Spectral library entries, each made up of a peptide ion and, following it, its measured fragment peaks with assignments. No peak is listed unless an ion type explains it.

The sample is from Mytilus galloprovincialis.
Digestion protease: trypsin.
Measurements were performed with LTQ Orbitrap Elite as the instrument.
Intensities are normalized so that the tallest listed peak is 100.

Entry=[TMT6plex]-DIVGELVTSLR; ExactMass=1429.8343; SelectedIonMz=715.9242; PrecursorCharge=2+
m/z,norm. int.,label
743.414,100,b5
345.198,81,b1
856.500,56,b6
175.119,52,y1
230.170,50,tag ion
1086.647,39,y10
973.562,30,y9
874.504,26,y8
458.281,26,b2
430.287,24,a2
557.351,18,b3
271.177,18,y2-NH3
614.372,14,b4
399.225,14,IVGE internal
358.212,12,y3-NH3
158.093,10,y1-NH3
102.055,10,Imm-E
529.356,9,a3
$$$$
How sure: almost certain, 99%

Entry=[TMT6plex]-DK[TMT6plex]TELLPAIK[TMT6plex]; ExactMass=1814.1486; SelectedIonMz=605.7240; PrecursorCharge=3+
m/z,norm. int.,label
932.544,100,b4
657.450,80,y4
230.170,46,tag ion
1045.625,45,b5
376.275,38,y1
560.397,36,y3
489.360,25,y2
1158.715,23,b6
1130.714,16,a6
1017.632,13,a5
904.548,11,a4
345.197,9,b1
770.531,9,y5
329.229,4,y4 2+
$$$$
How sure: almost certain, 99%

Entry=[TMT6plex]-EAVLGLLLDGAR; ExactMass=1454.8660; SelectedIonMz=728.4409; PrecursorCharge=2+
m/z,norm. int.,label
303.177,100,y3
699.423,53,b5
430.249,38,b2
230.170,38,tag ion
175.119,34,y1
529.318,32,b3
359.213,31,b1
812.509,31,b6
331.218,20,a1
1097.663,15,y11
158.092,14,y1-NH3
284.197,12,AVL internal
286.151,11,y3-NH3
501.324,11,a3
814.478,10,y8
227.176,8,LL internal
642.403,7,b4
925.591,7,b7
402.255,6,a2
$$$$
How sure: almost certain, 99%

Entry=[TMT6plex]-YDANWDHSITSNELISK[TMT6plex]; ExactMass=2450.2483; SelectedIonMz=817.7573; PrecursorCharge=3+
m/z,norm. int.,label
994.447,100,b6
110.071,61,Imm-H
230.170,43,tag ion
693.340,39,b4
463.308,37,y2
508.259,22,b2
576.391,20,y3
689.475,15,y4
376.276,15,y1
159.091,14,Imm-W
1120.637,14,y8
566.256,10,b7 2+
225.098,10,HS internal
1218.535,10,b8
879.419,8,b5
665.343,8,a4
579.297,8,b3
1200.527,8,b8-H2O
1019.588,8,y7
851.424,7,a5
253.094,6,DH internal
393.234,5,b1
207.088,5,HS-H2O internal
331.126,4,SNE internal
977.414,4,b6-NH3
136.075,4,Imm-Y
$$$$
How sure: almost certain, 99%